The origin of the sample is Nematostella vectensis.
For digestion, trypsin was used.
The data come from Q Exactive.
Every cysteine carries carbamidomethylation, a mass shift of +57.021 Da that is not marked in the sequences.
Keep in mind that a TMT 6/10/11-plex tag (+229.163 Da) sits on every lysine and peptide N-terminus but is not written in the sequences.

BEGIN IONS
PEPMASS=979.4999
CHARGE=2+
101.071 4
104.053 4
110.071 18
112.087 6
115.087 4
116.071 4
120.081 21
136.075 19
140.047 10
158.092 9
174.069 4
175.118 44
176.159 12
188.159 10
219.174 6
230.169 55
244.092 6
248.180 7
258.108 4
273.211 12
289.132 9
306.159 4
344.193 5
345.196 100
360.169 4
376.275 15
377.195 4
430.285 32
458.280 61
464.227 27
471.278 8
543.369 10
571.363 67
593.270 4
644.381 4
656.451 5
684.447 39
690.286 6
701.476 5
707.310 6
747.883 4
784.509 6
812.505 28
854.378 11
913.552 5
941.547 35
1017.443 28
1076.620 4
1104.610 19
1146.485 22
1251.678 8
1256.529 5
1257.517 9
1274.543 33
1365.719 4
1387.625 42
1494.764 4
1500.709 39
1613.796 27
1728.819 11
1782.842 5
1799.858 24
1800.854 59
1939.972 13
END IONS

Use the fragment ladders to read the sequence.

Given a precursor m/z of 979.4999 and a charge of 2+, the neutral mass equals 1956.985 Da.

y ladder, read from the C-terminal end, beginning with water plus a proton (19.018):
y1 175.118: +156.100 = R
y2 306.159: +131.041 = M
y3 377.195: +71.036 = A
y4 464.227: +87.032 = S
y5 593.270: +129.043 = E
y6 707.310: +114.040 = N
y7 854.378: +147.068 = F
y8 1017.443: +163.065 = Y
y9 1146.485: +129.042 = E
y10 1274.543: +128.058 = Q
y11 1387.625: +113.082 = L/I
y12 1500.709: +113.084 = L/I
y13 1613.796: +113.087 = L/I
From the final y ion to the whole peptide (MH+): 344.20 = D with the terminal +229.16

b ions in order from the N-terminus, measured from a proton (1.007):
b1 345.196: +344.189 = D with the terminal +229.16
b2 458.280: +113.084 = L/I
b3 571.363: +113.083 = L/I
b4 684.447: +113.084 = L/I
b5 812.505: +128.058 = Q
b6 941.547: +129.042 = E
b7 1104.610: +163.063 = Y
b8 1251.678: +147.068 = F
b9 1365.719: +114.041 = N
b10 1494.764: +129.045 = E

The peptide matched here is DILLQEYFNESAMR; its mass is calculated as 1956.982 Da. The mass differences alone cannot distinguish L from I.

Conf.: 99%
Marked peaks: 175.12 y1, 306.16 y2, 377.20 y3, 464.23 y4, 593.27 y5, 707.31 y6, 854.38 y7, 1017.44 y8, 1146.49 y9, 1274.54 y10, 1387.63 y11, 1500.71 y12, 1613.80 y13, 345.20 b1, 458.28 b2, 571.36 b3, 684.45 b4, 812.51 b5, 941.55 b6, 1104.61 b7, 1251.68 b8, 1365.72 b9, 1494.76 b10, 158.09 y1-NH3, 289.13 y2-NH3, 360.17 y3-NH3, 690.29 y6-NH3, 1256.53 y10-H2O, 1257.52 y10-NH3, 430.29 a2, 543.37 a3, 656.45 a4, 784.51 a5, 913.55 a6, 1076.62 a7, 244.09 internal NE, 258.11 internal QE, 101.07 imm Q, 104.05 imm M, 112.09 imm R-NH3, 120.08 imm F, 136.08 imm Y, 230.17 whole tag